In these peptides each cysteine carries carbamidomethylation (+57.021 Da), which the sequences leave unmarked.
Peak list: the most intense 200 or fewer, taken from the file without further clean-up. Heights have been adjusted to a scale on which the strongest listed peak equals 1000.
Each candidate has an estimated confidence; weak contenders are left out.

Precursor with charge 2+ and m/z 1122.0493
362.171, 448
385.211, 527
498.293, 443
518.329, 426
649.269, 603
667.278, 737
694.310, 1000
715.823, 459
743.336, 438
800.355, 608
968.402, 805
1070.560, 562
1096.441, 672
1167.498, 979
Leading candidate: DVFM[Oxidation]SATEAQAYGIVDLVAVQ (90%)
Elemental formula: C99H155N23O34S
Calculated monoisotopic mass: 2242.0828 Da
Precursor error: +0.6 ppm
Cleavages seen: 4 of 20
Protein: Chloroplastic ATP-dependent Clp protease proteolytic subunit 1 (clpP1, P56772)
Location: 176-196
Measured neutral mass: 2242.084 Da
Stretches of unproven order: D1-F3, M4-A6, T7-A9, Q10-A11, Y12-Q21
Interpreted peaks:
362.171	b3 +DVF
667.278	b6 +M[Oxidation]SA
968.402	b9 +TEA
1167.498	b11 +QA
649.269	b6-H2O
385.211	int. GIVD

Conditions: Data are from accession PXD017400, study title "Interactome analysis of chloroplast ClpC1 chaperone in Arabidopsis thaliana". The sample is from Arabidopsis thaliana. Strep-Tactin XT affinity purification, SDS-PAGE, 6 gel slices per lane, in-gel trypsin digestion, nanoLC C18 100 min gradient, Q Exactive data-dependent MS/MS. Conditions of this sample: material: rosette leaf, StrepTactin affinity eluate. enzyme=trypsin. Spectra were acquired on Q Exactive.